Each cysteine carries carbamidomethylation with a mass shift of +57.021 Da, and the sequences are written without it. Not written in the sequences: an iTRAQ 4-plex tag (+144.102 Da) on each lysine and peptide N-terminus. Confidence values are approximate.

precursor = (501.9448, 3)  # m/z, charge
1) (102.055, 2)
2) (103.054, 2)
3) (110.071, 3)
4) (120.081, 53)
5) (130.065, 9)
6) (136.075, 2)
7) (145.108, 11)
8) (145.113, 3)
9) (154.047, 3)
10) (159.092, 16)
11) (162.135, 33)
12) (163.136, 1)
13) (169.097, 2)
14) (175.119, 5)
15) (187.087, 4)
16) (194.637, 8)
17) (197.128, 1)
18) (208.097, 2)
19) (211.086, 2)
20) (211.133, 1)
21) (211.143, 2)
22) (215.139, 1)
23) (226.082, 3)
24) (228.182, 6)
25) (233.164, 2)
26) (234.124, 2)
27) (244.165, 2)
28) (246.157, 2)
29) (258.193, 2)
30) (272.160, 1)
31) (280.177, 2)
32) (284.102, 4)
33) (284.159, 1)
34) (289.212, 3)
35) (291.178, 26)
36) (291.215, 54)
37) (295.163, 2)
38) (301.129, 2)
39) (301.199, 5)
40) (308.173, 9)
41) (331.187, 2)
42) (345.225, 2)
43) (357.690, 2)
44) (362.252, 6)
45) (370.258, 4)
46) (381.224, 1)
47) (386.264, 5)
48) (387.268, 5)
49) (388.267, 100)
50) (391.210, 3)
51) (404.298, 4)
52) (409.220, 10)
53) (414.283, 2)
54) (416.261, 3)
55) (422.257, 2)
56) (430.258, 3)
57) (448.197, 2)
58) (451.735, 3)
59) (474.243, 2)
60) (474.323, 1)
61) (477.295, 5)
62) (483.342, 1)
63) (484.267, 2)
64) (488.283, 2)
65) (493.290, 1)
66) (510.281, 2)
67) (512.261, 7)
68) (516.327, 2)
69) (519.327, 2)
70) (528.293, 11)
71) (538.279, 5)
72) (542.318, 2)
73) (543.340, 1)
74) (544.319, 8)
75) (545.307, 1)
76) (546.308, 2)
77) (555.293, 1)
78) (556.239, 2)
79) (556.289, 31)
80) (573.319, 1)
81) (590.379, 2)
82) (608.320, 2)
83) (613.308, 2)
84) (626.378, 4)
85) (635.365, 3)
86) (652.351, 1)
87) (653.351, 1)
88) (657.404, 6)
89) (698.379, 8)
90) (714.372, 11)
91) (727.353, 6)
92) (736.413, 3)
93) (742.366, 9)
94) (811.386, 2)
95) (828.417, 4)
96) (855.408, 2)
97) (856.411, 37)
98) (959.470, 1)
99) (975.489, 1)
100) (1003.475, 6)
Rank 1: YTFWNFIPK
Confidence: 99%
Mods: only the fixed ones | Molecular formula: C71[13C]6H106N14[15N]2O15 | Calculated monoisotopic mass: 1502.8166 Da | Mass error: -2.6 ppm | Explained intensity: 60% | Bond coverage: 8 of 8
Marked peaks:
388.267,y2
291.215,y1
120.081,immonium F
856.411,b5
556.289,b3
159.092,immonium W
145.108,cleaved tag
528.293,a3
714.372,a4
409.220,b2
308.173,b1
742.366,b4
194.637,y2^2+
1003.475,b6
538.279,b3-H2O
370.258,y2-H2O
828.417,a5
391.210,b2-H2O
301.129,int. WN
136.075,immonium Y
448.197,int. FWN
280.177,a1
211.143,int. IP
975.489,a6
483.342,y3-H2O
381.224,a2

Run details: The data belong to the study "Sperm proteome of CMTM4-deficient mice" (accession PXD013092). Species: Mus musculus. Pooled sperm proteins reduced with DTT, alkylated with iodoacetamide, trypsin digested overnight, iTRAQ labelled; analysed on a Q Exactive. Conditions of this sample: material: sperm; itraq mix: Cmtm4 knockout and wild type. Protein digestion was performed with trypsin. Acquired on Q Exactive.